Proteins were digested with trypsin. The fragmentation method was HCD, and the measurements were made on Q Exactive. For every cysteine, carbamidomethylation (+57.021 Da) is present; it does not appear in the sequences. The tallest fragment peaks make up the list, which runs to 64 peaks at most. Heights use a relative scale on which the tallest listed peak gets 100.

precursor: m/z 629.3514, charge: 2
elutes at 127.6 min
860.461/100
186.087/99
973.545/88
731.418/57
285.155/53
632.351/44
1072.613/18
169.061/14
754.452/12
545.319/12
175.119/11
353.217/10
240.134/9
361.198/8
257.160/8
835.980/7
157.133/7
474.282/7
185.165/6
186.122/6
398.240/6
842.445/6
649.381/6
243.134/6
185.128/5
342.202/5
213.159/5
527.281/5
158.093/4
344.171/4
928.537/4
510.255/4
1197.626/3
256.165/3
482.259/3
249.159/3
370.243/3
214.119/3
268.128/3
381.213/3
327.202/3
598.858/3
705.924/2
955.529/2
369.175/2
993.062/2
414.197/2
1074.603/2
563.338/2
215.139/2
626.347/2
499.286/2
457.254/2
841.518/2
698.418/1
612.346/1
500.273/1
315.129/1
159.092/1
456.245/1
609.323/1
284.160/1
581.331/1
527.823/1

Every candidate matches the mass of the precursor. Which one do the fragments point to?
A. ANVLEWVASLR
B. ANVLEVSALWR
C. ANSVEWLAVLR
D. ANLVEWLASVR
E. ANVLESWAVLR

B
The b and y ion matches total 9 for A, 14 for B, 3 for C, 7 for D and 9 for E.

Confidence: near certain
Peak annotations: 860.461 [y7] | 186.087 [b2] | 973.545 [y8] | 731.418 [y6] | 285.155 [b3] | 632.351 [y5] | 1072.613 [y9] | 169.061 [b2-NH3] | 545.319 [y4] | 175.119 [y1] | 361.198 [y2] | 257.160 [a3] | 157.133 [int AL-CO] | 474.282 [y3] | 185.165 [int VL-CO] | 186.122 [int NV-CO] | 398.240 [b4] | 842.445 [y7-H2O] | 243.134 [int LE] | 185.128 [int AL] | 342.202 [int VLE] | 213.159 [int VL] | 527.281 [b5] | 158.093 [a2] | 344.171 [y2-NH3] | 510.255 [b5-NH3] | 370.243 [a4] | 214.119 [int NV] | 268.128 [b3-NH3] | 381.213 [b4-NH3] | 327.202 [int NVL] | 955.529 [y8-H2O] | 215.139 [int LE-CO] | 626.347 [b6] | 499.286 [a5] | 457.254 [y3-NH3] | 159.092 [immonium W] | 456.245 [int NVLE] | 609.323 [b6-NH3]